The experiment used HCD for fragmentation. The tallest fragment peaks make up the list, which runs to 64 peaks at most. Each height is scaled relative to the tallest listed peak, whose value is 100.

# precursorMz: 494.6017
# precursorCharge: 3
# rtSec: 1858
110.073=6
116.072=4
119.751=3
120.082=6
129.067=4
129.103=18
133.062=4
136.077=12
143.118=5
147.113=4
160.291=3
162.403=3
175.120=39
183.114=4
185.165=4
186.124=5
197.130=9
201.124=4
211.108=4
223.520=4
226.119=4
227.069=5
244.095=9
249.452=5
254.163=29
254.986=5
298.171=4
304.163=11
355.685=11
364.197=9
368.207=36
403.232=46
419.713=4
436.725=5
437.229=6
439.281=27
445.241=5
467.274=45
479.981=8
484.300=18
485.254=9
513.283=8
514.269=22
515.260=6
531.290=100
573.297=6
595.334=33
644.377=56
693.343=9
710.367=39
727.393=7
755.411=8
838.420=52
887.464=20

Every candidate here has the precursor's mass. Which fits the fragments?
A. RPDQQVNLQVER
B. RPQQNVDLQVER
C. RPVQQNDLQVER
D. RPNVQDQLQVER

D; RPNVQDQLQVER.

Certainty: very strong, 99%
Labelled peaks: y4 at 531.290, y5 at 644.377, b7 at 838.420, y3 at 403.232, b4 at 467.274, b6 at 710.367, y1 at 175.120, b3 at 368.207, b5 at 595.334, b2 at 254.163, a4 at 439.281, y4-NH3 at 514.269, y7 at 887.464, b6^2 at 355.685, y2 at 304.163, QD internal at 244.095, y6-NH3 at 755.411, y4-H2O at 513.283, b7^2 at 419.713, b5^2 at 298.171